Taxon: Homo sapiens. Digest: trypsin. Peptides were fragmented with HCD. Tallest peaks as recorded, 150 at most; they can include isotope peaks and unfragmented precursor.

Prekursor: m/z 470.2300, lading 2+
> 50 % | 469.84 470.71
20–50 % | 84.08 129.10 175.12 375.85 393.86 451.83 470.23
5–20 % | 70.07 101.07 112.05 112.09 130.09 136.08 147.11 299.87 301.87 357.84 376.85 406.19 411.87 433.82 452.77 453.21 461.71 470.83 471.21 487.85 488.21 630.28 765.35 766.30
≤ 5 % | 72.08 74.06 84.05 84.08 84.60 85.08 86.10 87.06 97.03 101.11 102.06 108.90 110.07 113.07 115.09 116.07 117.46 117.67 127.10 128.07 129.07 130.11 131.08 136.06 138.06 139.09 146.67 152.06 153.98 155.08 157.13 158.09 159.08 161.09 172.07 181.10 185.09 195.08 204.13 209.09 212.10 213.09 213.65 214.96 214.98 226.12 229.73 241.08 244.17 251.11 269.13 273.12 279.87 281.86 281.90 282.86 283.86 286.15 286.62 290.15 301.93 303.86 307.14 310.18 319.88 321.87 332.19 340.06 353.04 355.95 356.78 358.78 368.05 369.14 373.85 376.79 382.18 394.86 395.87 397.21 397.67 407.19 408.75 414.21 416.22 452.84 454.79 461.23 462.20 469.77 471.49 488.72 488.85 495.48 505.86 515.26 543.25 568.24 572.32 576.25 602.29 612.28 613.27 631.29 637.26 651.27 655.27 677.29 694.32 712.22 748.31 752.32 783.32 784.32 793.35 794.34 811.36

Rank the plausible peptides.
REQESYK
Certainty: fairly confident, 85%
Also possible: anything else [doubtful, 15%]

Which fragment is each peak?
470.23 prec^2, 84.08 imm K-NH3, 129.10 y1-H2O, 147.11 y1, 136.08 imm Y, 130.09 y1-NH3, 112.09 imm R-NH3, 630.28 b5, 101.07 imm Q, 765.35 y6-H2O, 543.25 b4, 84.05 imm E-H2O, 793.35 b6, 102.06 imm E, 269.13 b2-NH3, 286.15 b2, 515.26 a4, 310.18 y2, 85.08 imm K-NH3 iso1, 101.11 imm K, 397.21 y3, 602.29 a5, 130.11 y1-H2O iso1, 461.23 prec-H2O^2, 612.28 b5-H2O, 631.29 b5 iso1, 414.21 b3
Probable co-eluting peptide: ERSDYDR (2+, m/z 470.71): 175.12 y1, 290.15 y2, 453.21 y3, 488.21 b4, 568.24 y4, 651.27 b5, 655.27 y5, 766.30 b6